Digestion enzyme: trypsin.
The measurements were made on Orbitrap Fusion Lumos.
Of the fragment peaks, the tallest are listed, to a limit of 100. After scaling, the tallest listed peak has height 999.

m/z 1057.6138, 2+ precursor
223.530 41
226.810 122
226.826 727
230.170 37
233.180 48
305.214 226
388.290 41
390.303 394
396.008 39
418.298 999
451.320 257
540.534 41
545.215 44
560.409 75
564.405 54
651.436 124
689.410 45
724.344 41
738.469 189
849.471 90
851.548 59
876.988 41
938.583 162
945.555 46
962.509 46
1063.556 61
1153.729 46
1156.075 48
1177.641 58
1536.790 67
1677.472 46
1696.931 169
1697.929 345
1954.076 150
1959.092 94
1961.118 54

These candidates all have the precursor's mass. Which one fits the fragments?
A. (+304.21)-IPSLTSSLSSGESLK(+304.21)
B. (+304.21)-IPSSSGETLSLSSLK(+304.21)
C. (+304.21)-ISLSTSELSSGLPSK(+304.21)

B, which is (+304.21)-IPSSSGETLSLSSLK(+304.21). b and y ions matched: 5 for A, 11 for B and 3 for C.

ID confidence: very high, 99%
Interpreted peaks:
b1	418.298
a1	390.303
y1	451.320
intact tag	305.214
y4	738.469
y14	1696.931
y6	938.583
y3	651.436
b8	1063.556
y5	851.548
y2	564.405
b7	962.509
b4	689.410